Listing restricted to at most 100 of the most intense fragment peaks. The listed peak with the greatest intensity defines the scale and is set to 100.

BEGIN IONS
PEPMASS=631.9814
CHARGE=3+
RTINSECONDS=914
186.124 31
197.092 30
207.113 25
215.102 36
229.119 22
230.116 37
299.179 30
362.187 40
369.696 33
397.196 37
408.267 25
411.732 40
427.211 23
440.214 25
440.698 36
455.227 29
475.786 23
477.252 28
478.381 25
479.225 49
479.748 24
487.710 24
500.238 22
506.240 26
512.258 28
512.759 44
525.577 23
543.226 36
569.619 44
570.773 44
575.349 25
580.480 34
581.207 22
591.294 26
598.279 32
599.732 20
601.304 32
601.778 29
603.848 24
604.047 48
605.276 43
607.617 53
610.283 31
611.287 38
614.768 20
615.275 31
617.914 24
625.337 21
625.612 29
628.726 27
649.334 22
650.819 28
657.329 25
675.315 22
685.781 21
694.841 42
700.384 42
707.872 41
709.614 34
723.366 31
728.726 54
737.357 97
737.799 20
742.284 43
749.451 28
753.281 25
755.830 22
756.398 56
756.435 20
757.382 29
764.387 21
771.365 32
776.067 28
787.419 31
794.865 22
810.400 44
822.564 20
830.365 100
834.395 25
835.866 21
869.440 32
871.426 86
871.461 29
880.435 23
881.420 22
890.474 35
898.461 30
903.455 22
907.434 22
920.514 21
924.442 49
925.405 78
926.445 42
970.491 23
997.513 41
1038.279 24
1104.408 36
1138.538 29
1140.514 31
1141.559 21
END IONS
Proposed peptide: HELTEISNVDVETQSGK(+8.01) (0.99)
Modifications: a heavy SILAC label on K17 | Elemental formula: C72[13C]6H128N20[15N]2O32 | Monoisotopic mass: 1892.9207 Da | Precursor mass error: +0.9 ppm | Bonds covered: 8 of 16 | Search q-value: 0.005 | Protein match: Neuroblast differentiation-associated protein AHNAK (AHNAK, Q09666) | Position in protein: 187-203 | Observed mass: 1892.922 Da | Residues whose order the peaks leave open: H1-E5, E12-Q14, S15-K17
Explained peaks: 871.426 y8; 756.398 y7; 924.442 b8; 810.400 b7; 362.187 b6^2; 369.696 y7-H2O^2; 723.366 b6; 610.283 b5; 299.179 y3; 1138.538 b10; 512.258 b9^2; 657.329 y6; 970.491 y9; 427.211 y8-H2O^2; 675.315 b12-NH3^2

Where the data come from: Organism of origin: Homo sapiens. Sample conditions: treatment: vehicle (DMSO). The enzyme used for digestion was trypsin. Instrument used: Orbitrap Fusion Lumos. Fragmentation used: HCD.